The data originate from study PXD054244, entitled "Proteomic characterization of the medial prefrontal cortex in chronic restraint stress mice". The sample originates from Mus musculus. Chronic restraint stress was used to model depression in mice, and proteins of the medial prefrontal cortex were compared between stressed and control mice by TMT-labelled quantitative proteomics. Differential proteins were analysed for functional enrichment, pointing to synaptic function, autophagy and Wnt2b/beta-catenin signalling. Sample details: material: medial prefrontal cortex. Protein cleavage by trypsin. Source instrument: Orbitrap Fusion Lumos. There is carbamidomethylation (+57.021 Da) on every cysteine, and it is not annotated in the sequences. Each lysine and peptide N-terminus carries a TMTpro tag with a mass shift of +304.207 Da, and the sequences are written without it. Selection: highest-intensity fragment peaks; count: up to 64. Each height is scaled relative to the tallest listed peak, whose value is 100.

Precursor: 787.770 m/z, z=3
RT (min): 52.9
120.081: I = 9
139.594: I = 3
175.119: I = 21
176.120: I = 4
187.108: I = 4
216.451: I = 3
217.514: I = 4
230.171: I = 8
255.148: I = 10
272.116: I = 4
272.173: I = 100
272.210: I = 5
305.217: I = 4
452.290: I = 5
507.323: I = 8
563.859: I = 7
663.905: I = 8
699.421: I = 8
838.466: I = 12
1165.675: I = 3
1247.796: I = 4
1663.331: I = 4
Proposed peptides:
1) FKEIAEAYDVLSDPR [0.99]
Molecular formula: C95[13C]14H171N21[15N]4O32
Monoisotopic mass: 2360.2873 Da
Protein's organism: Mus musculus
Neutral mass: 2360.288 Da
Residues whose order the peaks leave open: K2-E3, A5-E6, Y8-D9, V10-D13
Fragment matches:
120.081: I = 9 "F immonium"
139.594: I = 3 "unassigned"
175.119: I = 21 "y1"
176.120: I = 4 "unassigned"
187.108: I = 4 "unassigned"
216.451: I = 3 "unassigned"
217.514: I = 4 "unassigned"
230.171: I = 8 "unassigned"
255.148: I = 10 "y2-17"
272.116: I = 4 "unassigned"
272.173: I = 100 "y2"
272.210: I = 5 "unassigned"
305.217: I = 4 "cleaved tag"
452.290: I = 5 "b1"
507.323: I = 8 "b3^2"
563.859: I = 7 "b4^2"
663.905: I = 8 "b6^2"
699.421: I = 8 "b7^2"
838.466: I = 12 "b9^2"
1165.675: I = 3 "unassigned"
1247.796: I = 4 "unassigned"
1663.331: I = 4 "unassigned"